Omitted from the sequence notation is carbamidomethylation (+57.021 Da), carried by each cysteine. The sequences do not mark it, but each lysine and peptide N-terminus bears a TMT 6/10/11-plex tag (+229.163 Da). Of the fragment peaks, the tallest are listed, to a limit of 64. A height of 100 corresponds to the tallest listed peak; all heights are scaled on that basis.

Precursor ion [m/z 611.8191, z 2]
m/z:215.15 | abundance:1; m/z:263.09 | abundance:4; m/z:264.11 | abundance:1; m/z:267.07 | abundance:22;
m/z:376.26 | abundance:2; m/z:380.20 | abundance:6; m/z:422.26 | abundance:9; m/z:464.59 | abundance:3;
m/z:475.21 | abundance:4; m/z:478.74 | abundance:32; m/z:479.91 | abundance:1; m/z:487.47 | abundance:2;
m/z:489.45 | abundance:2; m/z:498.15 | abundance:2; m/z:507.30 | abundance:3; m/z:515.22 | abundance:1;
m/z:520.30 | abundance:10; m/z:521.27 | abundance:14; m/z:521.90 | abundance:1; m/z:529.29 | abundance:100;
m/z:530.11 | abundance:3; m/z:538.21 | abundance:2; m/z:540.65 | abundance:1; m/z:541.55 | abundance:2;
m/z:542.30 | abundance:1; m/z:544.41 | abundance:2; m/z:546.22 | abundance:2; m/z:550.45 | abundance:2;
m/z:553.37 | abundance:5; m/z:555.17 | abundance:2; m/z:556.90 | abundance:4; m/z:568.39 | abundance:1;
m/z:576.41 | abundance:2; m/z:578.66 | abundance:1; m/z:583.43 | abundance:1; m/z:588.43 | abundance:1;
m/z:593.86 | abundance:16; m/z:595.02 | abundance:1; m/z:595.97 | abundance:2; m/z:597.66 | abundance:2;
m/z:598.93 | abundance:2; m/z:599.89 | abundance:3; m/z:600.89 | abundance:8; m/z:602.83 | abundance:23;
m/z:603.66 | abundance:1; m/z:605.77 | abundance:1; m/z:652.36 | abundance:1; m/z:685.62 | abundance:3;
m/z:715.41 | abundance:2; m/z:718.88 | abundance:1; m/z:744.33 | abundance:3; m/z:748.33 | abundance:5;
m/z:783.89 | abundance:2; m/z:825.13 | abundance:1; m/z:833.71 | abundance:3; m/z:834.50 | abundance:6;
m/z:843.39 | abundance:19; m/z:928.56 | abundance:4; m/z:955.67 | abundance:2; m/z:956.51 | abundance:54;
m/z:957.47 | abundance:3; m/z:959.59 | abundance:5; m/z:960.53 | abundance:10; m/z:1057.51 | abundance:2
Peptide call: MNPGDVITF
Match probability: 99%
Chemical formula: C52[13C]4H88N11[15N]O16S
Intensity explained: 34%
Backbone bonds with an ion: 4 of 8
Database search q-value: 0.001
Protein match: Gamma-butyrobetaine dioxygenase (Bbox1, Q9QZU7)
Observed mass: 1221.624 Da
Order taken from the database: M1-N2, P3-D5, T8-F9
Identified fragments:
m/z:215.15 | abundance:1 | ann:?; m/z:263.09 | abundance:4 | ann:?; m/z:264.11 | abundance:1 | ann:?; m/z:267.07 | abundance:22 | ann:y2;
m/z:376.26 | abundance:2 | ann:?; m/z:380.20 | abundance:6 | ann:y3; m/z:422.26 | abundance:9 | ann:?; m/z:464.59 | abundance:3 | ann:?;
m/z:475.21 | abundance:4 | ann:b2; m/z:478.74 | abundance:32 | ann:?; m/z:479.91 | abundance:1 | ann:?; m/z:487.47 | abundance:2 | ann:?;
m/z:489.45 | abundance:2 | ann:?; m/z:498.15 | abundance:2 | ann:?; m/z:507.30 | abundance:3 | ann:?; m/z:515.22 | abundance:1 | ann:?;
m/z:520.30 | abundance:10 | ann:?; m/z:521.27 | abundance:14 | ann:?; m/z:521.90 | abundance:1 | ann:?; m/z:529.29 | abundance:100 | ann:?;
m/z:530.11 | abundance:3 | ann:?; m/z:538.21 | abundance:2 | ann:?; m/z:540.65 | abundance:1 | ann:?; m/z:541.55 | abundance:2 | ann:?;
m/z:542.30 | abundance:1 | ann:?; m/z:544.41 | abundance:2 | ann:a3; m/z:546.22 | abundance:2 | ann:?; m/z:550.45 | abundance:2 | ann:?;
m/z:553.37 | abundance:5 | ann:?; m/z:555.17 | abundance:2 | ann:?; m/z:556.90 | abundance:4 | ann:?; m/z:568.39 | abundance:1 | ann:?;
m/z:576.41 | abundance:2 | ann:y5-H2O; m/z:578.66 | abundance:1 | ann:?; m/z:583.43 | abundance:1 | ann:?; m/z:588.43 | abundance:1 | ann:?;
m/z:593.86 | abundance:16 | ann:?; m/z:595.02 | abundance:1 | ann:?; m/z:595.97 | abundance:2 | ann:?; m/z:597.66 | abundance:2 | ann:?;
m/z:598.93 | abundance:2 | ann:?; m/z:599.89 | abundance:3 | ann:?; m/z:600.89 | abundance:8 | ann:?; m/z:602.83 | abundance:23 | ann:precursor-H2O++;
m/z:603.66 | abundance:1 | ann:?; m/z:605.77 | abundance:1 | ann:?; m/z:652.36 | abundance:1 | ann:?; m/z:685.62 | abundance:3 | ann:?;
m/z:715.41 | abundance:2 | ann:?; m/z:718.88 | abundance:1 | ann:?; m/z:744.33 | abundance:3 | ann:b5; m/z:748.33 | abundance:5 | ann:y7;
m/z:783.89 | abundance:2 | ann:?; m/z:825.13 | abundance:1 | ann:?; m/z:833.71 | abundance:3 | ann:?; m/z:834.50 | abundance:6 | ann:?;
m/z:843.39 | abundance:19 | ann:b6; m/z:928.56 | abundance:4 | ann:a7; m/z:955.67 | abundance:2 | ann:?; m/z:956.51 | abundance:54 | ann:b7;
m/z:957.47 | abundance:3 | ann:b7 iso1; m/z:959.59 | abundance:5 | ann:?; m/z:960.53 | abundance:10 | ann:?; m/z:1057.51 | abundance:2 | ann:?

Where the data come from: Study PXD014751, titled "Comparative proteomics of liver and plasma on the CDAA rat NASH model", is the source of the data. Organism(s): Rattus norvegicus. Rats were fed a choline-deficient L-amino acid-defined (CDAA) diet with cholesterol to induce NASH or a choline-supplemented (CSAA) control diet, and liver and plasma were profiled by TMT proteomics at 12 weeks to find fibrosis-predictive plasma biomarkers. Healthy and diseased animals were distributed equally across TMT plexes, and the results were integrated with liver RNA-Seq and histology. Experimental condition: strain: Han Wistar (RjHan:WI); time: 12 weeks on diet; diet: CDAA and CSAA animals mixed in one TMT plex. Enzyme: trypsin. How were the spectra acquired? On Orbitrap Fusion Lumos, using CID. The fragment scans are low resolution (about ±0.5 m/z).